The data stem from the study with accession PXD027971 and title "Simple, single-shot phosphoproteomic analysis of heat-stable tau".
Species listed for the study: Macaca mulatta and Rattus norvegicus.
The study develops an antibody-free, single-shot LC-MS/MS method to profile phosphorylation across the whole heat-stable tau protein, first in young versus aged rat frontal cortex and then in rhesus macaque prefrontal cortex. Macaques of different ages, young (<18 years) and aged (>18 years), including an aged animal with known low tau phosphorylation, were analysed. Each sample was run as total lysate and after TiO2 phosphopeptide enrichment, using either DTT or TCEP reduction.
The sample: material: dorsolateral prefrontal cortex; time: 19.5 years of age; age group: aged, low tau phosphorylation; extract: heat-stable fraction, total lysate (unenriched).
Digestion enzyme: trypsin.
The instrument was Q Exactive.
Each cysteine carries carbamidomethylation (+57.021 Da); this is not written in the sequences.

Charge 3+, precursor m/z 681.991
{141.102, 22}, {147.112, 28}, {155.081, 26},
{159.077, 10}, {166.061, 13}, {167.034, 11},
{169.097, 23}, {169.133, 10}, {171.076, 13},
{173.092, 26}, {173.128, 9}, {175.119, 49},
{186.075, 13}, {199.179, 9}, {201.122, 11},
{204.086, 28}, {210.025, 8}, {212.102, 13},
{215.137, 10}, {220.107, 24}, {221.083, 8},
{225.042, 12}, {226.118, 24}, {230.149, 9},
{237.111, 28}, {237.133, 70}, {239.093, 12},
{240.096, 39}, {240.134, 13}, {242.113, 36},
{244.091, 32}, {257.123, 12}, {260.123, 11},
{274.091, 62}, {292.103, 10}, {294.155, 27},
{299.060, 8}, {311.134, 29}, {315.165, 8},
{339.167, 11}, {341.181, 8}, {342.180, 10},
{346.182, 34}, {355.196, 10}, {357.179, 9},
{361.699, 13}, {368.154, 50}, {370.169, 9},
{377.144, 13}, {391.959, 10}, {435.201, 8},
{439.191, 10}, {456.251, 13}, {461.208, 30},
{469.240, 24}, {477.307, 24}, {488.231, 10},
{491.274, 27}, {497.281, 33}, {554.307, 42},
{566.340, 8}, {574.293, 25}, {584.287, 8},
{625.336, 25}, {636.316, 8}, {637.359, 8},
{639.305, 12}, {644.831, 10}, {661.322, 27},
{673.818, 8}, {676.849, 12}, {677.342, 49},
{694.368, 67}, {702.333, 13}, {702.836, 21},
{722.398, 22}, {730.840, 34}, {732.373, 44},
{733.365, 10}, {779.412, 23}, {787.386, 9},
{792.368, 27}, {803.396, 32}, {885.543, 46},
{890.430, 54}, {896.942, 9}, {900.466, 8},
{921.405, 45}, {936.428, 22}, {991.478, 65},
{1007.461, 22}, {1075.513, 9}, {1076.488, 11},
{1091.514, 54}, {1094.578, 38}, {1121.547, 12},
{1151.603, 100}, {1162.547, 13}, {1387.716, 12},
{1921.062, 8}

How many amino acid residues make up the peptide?
Number of residues: 21.

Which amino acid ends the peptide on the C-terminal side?
Arginine (R)

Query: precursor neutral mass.
From (m/z − 1.00728) × 3 we get 2042.951 Da.

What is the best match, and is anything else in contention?
  QQAGAQGPGSAGLEDGEMGKR (0.99)

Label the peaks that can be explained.
1091.514 y10+, 368.154 b4-NH3+, 677.342 y6+, 175.119 y1+, 921.405 y8+, 240.096 b2-NH3+, 242.113 PGS internal, 730.840 y15++, 461.208 y8++, 311.134 b3-NH3+, 792.368 y7+, 491.274 y4+, 936.428 b11-NH3+, 702.836 y14++ isotope, 702.333 y14++, 1162.547 y11+, 212.102 GPG internal, 639.305 y20+++, 257.123 b2+, 339.167 y6++, 439.191 b5-NH3+, 370.169 PGSAG internal, 584.287 b6+